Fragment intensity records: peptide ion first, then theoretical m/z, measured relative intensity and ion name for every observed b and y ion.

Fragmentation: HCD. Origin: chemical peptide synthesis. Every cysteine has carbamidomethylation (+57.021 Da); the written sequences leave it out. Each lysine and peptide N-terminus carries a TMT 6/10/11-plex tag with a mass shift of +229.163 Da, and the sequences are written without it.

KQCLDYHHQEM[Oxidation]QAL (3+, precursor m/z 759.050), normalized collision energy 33
Mz:132.102, relInt:4, assignment:y1
Mz:203.139, relInt:4, assignment:y2
Mz:294.218, relInt:3, assignment:b1(2+)
Mz:331.198, relInt:3, assignment:y3
Mz:358.247, relInt:3, assignment:b2(2+)
Mz:438.262, relInt:5, assignment:b3(2+)
Mz:478.233, relInt:3, assignment:y4
Mz:494.804, relInt:7, assignment:b4(2+)
Mz:552.318, relInt:82, assignment:b5(2+)
Mz:587.428, relInt:3, assignment:b1
Mz:633.849, relInt:30, assignment:b6(2+)
Mz:702.379, relInt:100, assignment:b7(2+)
Mz:770.908, relInt:54, assignment:b8(2+)
Mz:834.938, relInt:35, assignment:b9(2+)
Mz:872.393, relInt:8, assignment:y7
Mz:899.459, relInt:31, assignment:b10(2+)
Mz:972.977, relInt:11, assignment:b11(2+)
Mz:1103.628, relInt:9, assignment:b5
Mz:1266.692, relInt:5, assignment:b6
Mz:1403.751, relInt:4, assignment:b7

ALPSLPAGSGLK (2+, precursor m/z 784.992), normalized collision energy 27
Mz:301.207, relInt:25, assignment:b1
Mz:376.276, relInt:11, assignment:y1
Mz:414.291, relInt:100, assignment:b2
Mz:429.766, relInt:3, assignment:y7(2+)
Mz:489.360, relInt:2, assignment:y2
Mz:511.344, relInt:2, assignment:b3
Mz:546.381, relInt:4, assignment:y3
Mz:578.350, relInt:7, assignment:y10(2+)
Mz:598.376, relInt:6, assignment:b4
Mz:633.413, relInt:3, assignment:y4
Mz:634.892, relInt:9, assignment:y11(2+)
Mz:690.435, relInt:4, assignment:y5
Mz:711.460, relInt:33, assignment:b5
Mz:761.472, relInt:2, assignment:y6
Mz:858.525, relInt:42, assignment:y7
Mz:879.550, relInt:2, assignment:b7
Mz:936.572, relInt:1, assignment:b8
Mz:971.609, relInt:2, assignment:y8
Mz:1155.693, relInt:43, assignment:y10
Mz:1268.778, relInt:5, assignment:y11

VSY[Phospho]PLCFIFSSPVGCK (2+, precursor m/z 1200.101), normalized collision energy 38
Mz:329.239, relInt:66, assignment:b1
Mz:376.276, relInt:38, assignment:y1
Mz:416.271, relInt:58, assignment:b2
Mz:536.306, relInt:17, assignment:y2
Mz:593.328, relInt:69, assignment:y3
Mz:659.300, relInt:41, assignment:b3
Mz:692.396, relInt:7, assignment:y4
Mz:756.353, relInt:7, assignment:b4
Mz:789.449, relInt:100, assignment:y5
Mz:869.437, relInt:19, assignment:b5
Mz:876.481, relInt:35, assignment:y6
Mz:963.513, relInt:35, assignment:y7
Mz:1029.468, relInt:11, assignment:b6
Mz:1110.582, relInt:45, assignment:y8
Mz:1176.536, relInt:14, assignment:b7
Mz:1223.666, relInt:17, assignment:y9
Mz:1289.620, relInt:13, assignment:b8
Mz:1370.734, relInt:11, assignment:y10
Mz:1436.689, relInt:8, assignment:b9
Mz:1530.765, relInt:11, assignment:y11
Mz:1740.901, relInt:11, assignment:y13

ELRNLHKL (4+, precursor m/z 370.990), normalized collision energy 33
Mz:132.102, relInt:5, assignment:y1
Mz:313.713, relInt:5, assignment:y3(2+)
Mz:314.703, relInt:24, assignment:b3(2+)
Mz:331.533, relInt:12, assignment:b6(3+)
Mz:337.220, relInt:3, assignment:y6(3+)
Mz:359.213, relInt:20, assignment:b1
Mz:371.724, relInt:100, assignment:b4(2+)
Mz:374.915, relInt:8, assignment:y7(3+)
Mz:427.276, relInt:1, assignment:y5(2+)
Mz:428.266, relInt:95, assignment:b5(2+)
Mz:450.619, relInt:8, assignment:b7(3+)
Mz:472.297, relInt:3, assignment:b2
Mz:489.360, relInt:44, assignment:y2
Mz:496.796, relInt:11, assignment:b6(2+)
Mz:561.869, relInt:2, assignment:y7(2+)
Mz:626.419, relInt:3, assignment:y3
Mz:742.441, relInt:1, assignment:b4

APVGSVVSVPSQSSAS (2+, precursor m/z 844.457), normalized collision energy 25
Mz:301.207, relInt:4, assignment:b1
Mz:351.151, relInt:3, assignment:y4
Mz:479.210, relInt:3, assignment:y5
Mz:497.328, relInt:2, assignment:b3
Mz:566.242, relInt:2, assignment:y6
Mz:641.382, relInt:3, assignment:b5
Mz:663.294, relInt:100, assignment:y7
Mz:740.450, relInt:8, assignment:b6
Mz:762.363, relInt:3, assignment:y8
Mz:839.519, relInt:19, assignment:b7
Mz:849.395, relInt:4, assignment:y9
Mz:926.551, relInt:17, assignment:b8
Mz:1025.619, relInt:75, assignment:b9
Mz:1209.704, relInt:2, assignment:b11
Mz:1337.763, relInt:3, assignment:b12

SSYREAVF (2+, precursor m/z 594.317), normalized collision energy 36
Mz:166.086, relInt:73, assignment:y1
Mz:265.155, relInt:23, assignment:y2
Mz:317.202, relInt:20, assignment:b1
Mz:362.203, relInt:59, assignment:b4(2+)
Mz:404.234, relInt:43, assignment:b2
Mz:426.724, relInt:68, assignment:b5(2+)
Mz:462.243, relInt:100, assignment:b6(2+)
Mz:511.777, relInt:80, assignment:b7(2+)
Mz:567.298, relInt:68, assignment:b3
Mz:621.336, relInt:11, assignment:y5
Mz:723.399, relInt:5, assignment:b4
Mz:784.399, relInt:18, assignment:y6
Mz:852.441, relInt:7, assignment:b5
Mz:871.431, relInt:43, assignment:y7
Mz:923.478, relInt:18, assignment:b6
Mz:1022.547, relInt:14, assignment:b7